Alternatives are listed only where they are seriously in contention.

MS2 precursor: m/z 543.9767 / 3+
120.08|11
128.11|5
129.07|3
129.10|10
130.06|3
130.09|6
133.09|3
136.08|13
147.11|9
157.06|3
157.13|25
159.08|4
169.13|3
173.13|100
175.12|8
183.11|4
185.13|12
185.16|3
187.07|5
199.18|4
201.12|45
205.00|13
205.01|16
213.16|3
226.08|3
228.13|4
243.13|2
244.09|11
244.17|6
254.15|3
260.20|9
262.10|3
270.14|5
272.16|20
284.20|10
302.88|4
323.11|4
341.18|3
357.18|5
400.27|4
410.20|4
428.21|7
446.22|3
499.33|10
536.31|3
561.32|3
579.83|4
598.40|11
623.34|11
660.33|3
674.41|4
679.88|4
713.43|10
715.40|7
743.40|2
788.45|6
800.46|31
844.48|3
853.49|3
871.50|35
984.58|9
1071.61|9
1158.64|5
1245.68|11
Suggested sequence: SLAISSSLASDVVRPK
Reliability: very high
Modifications: none | Theoretical neutral mass: 1628.9097 Da | Precursor error: -0.9 ppm | Explained intensity: 70% | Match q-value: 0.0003 | Protein's organism: Mus musculus | Observed mass: 1628.908 Da | Residues whose order the peaks leave open: S1-L2
Peaks accounted for: y1-18 (129.10); y1-17 (130.09); y1 (147.11); internal LA-28 (157.13); internal AS (159.08); a2 (173.13); b2-18 (183.11); internal LA (185.13); b2 (201.12); internal SSS-18 (244.09); y2 (244.17); b3-18 (254.15); internal SSS (262.10); b3 (272.16); y3 (400.27); y4 (499.33); y10^2 (536.31); y11^2 (579.83); y5 (598.40); y12^2 (623.34); y13^2 (679.88); y6 (713.43); y14^2 (715.40); y7 (800.46); y8-18 (853.49); y8 (871.50); y9 (984.58); y10 (1071.61); y11 (1158.64); y12 (1245.68)

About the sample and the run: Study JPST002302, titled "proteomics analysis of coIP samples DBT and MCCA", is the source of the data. The origin of the sample is Mus musculus. Digested with trypsin. Instrument = Q Exactive; fragmentation = HCD.